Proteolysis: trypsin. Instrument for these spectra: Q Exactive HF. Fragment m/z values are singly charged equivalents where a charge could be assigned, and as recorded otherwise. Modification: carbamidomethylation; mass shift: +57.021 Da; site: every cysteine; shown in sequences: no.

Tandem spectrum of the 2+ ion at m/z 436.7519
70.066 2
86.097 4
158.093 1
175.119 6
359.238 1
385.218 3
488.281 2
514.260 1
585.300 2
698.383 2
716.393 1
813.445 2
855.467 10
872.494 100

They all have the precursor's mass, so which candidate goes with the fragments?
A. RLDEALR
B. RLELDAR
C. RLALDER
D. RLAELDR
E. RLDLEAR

A fits best. Matched b and y ions stand at 8 for A, 3 for B, 3 for C, 3 for D and 5 for E.

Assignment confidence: 98%
Explained peaks: [(86.097, "L/I immonium"), (158.093, "y1-NH3"), (175.119, "y1"), (359.238, "y3"), (385.218, "b3"), (488.281, "y4"), (514.260, "b4"), (585.300, "b5"), (698.383, "b6"), (716.393, "y6"), (872.494, "parent")]